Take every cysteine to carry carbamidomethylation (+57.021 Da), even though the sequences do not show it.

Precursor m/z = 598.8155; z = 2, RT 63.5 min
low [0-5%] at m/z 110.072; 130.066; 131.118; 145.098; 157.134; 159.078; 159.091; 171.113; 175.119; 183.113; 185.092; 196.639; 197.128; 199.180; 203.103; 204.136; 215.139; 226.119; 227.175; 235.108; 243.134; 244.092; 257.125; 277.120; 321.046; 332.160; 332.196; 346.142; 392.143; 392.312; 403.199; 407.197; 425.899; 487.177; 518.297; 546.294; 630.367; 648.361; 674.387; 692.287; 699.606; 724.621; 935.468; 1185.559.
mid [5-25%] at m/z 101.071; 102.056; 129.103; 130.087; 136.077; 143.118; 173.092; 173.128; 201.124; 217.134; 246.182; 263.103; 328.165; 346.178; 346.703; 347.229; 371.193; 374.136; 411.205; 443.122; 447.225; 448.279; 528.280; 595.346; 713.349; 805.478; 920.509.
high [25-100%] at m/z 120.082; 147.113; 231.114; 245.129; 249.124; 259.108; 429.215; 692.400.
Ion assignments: 147.113 (y1 +K), 246.182 (y2 +V), 347.229 (y3 +T), 448.279 (y4 +T), 595.346 (y5 +F), 692.400 (y6 +P), 346.703 (y6^2), 805.478 (y7 +L), 920.509 (y8 +D), 277.120 (b2 +EF), 392.143 (b3 +D), 129.103 (y1-H2O), 130.087 (y1-NH3), 674.387 (y6-H2O), 259.108 (b2-H2O), 374.136 (b3-H2O), 102.056 (a1), 249.124 (a2), 173.128 (TV-CO internal), 183.113 (TV-H2O internal), 185.092 (TT-H2O internal), 201.124 (TV internal), 203.103 (TT internal), 217.134 (PF-CO internal), 235.108 (FD-CO internal), 245.129 (PF internal), 263.103 (FD internal), 328.165 (PFT-H2O internal), 346.178 (PFT internal), 447.225 (PFTT internal), 546.294 (PFTTV internal), 120.082 (immonium F)
Putative peptide: EFDLPFTTVK
Probability: 0.99
Mods: none
Intensity explained: 64%
Order not fixed by the main ion series: E1-F2

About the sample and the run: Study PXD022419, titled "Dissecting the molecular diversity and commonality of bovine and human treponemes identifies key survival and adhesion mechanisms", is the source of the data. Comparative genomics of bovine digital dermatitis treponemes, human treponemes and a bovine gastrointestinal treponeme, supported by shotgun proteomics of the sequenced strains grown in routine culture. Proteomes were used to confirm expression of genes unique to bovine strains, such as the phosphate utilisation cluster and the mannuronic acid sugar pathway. Sample details: material: cell pellet. The digest was prepared with trypsin. Note that the instrument was Q Exactive.